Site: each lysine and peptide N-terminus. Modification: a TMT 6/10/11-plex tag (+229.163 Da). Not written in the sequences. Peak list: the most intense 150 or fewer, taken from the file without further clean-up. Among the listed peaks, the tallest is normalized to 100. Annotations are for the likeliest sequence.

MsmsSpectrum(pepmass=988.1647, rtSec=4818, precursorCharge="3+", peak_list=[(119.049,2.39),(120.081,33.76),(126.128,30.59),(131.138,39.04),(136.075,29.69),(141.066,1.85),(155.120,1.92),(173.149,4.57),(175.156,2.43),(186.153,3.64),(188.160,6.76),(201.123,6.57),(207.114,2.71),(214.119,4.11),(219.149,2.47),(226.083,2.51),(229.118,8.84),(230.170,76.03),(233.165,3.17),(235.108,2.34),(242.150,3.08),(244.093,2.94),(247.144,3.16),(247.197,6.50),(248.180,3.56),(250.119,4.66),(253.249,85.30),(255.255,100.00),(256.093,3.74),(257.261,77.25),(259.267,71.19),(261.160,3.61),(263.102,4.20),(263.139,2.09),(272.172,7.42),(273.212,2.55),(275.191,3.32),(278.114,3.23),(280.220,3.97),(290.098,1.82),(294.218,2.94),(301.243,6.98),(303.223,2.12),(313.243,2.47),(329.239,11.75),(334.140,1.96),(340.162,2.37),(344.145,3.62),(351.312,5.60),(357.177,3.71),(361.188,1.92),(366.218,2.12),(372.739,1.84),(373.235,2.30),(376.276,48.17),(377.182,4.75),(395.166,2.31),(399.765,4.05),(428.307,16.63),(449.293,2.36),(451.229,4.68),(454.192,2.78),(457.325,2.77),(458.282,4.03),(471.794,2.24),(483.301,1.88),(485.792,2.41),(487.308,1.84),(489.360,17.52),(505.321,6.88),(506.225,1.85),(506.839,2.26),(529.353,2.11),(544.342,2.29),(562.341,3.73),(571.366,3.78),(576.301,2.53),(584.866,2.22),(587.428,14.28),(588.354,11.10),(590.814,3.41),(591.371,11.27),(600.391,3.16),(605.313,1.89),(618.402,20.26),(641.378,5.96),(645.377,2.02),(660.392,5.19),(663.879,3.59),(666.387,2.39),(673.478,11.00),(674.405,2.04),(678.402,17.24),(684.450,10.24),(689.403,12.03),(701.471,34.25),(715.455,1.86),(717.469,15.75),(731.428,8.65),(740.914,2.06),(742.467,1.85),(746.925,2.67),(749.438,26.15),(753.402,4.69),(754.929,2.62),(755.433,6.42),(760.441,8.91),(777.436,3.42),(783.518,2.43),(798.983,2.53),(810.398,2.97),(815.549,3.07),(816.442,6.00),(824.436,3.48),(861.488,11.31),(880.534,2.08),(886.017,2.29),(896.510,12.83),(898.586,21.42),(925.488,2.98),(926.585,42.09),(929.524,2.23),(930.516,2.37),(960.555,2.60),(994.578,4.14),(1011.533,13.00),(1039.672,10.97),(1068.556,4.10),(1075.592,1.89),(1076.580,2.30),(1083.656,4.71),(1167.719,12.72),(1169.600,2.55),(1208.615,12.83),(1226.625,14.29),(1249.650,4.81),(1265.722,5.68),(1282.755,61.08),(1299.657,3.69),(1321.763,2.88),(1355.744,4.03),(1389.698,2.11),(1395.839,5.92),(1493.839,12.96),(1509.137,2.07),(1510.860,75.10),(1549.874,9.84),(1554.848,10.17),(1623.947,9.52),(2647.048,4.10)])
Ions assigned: 376.28 = y1, 505.32 = y2, 753.40 = y4, 824.44 = y5, 925.49 = y6, 329.24 = b1, 428.31 = b2, 591.37 = b3, 678.40 = b4, 749.44 = b5, 896.51 = b6, 1011.53 = b7, 1068.56 = b8, 1169.60 = b9, 1226.63 = b10, 1389.70 = b11, 487.31 = y2-H2O, 588.35 = y3-CH4SO, 689.40 = y4-CH4SO, 760.44 = y5-CH4SO, 861.49 = y6-CH4SO, 960.56 = y7-CH4SO, 1249.65 = y10-CH4SO, 660.39 = b4-H2O, 731.43 = b5-H2O, 1208.62 = b10-H2O, 301.24 = a1, 290.10 = SSD internal, 334.14 = AFD internal, 120.08 = immonium F, 136.08 = immonium Y, 230.17 = whole tag, 126.13 = tag reporter, 131.14 = tag reporter
Peptide call: VVYSAFDGTGYLFSSDVTATM[Oxidation]EK
Reliability: almost certain
Formula: C128[13C]8H206N26[15N]2O43S | Error: -0.0 ppm | Matched intensity: 32% | Bonds covered: 16 of 22 | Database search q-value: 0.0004 | Organism: Pisum sativum

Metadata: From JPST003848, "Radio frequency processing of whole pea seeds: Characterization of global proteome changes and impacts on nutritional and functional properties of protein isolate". Material from Lathyrus oleraceus subsp. oleraceus was analysed. Sample conditions: material: seed protein isolate. The protein sample was treated with trypsin for digestion. The spectra were recorded on Q Exactive.